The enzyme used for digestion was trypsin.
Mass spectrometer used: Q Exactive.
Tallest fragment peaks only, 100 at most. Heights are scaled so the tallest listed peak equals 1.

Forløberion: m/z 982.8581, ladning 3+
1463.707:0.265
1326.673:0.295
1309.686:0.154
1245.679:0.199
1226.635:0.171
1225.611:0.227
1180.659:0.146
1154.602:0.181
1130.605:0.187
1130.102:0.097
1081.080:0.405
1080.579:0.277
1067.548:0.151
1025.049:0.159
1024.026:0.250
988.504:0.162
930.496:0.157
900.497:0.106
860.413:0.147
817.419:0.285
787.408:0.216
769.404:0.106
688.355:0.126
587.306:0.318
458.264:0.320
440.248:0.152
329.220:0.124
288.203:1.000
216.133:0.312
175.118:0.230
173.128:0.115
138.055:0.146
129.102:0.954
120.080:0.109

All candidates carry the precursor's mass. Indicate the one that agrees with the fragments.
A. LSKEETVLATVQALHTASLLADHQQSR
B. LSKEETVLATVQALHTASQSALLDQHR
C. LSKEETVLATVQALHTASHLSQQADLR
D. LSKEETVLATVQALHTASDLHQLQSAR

C fits best. Matched fragment ions of the b and y series: 18 for A, 18 for B, 21 for C and 18 for D.

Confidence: 99%
Marked peaks:
173.13 a2+
175.12 y1+
216.13 SK internal
288.20 y2+
329.22 b3+
440.25 b4-H2O+
458.26 b4+
587.31 b5+
688.36 b6+
769.40 b7-H2O+
787.41 b7+
817.42 y7+
900.50 b8+
930.50 y8+
988.50 y18++
1024.03 y19++
1067.55 y9+
1080.58 y20++
1081.08 y20++ M+1
1130.10 y21++
1130.61 y21++ M+1
1154.60 y10+
1180.66 y22++
1225.61 y11+
1309.69 y24++
1326.67 y12+
1463.71 y13+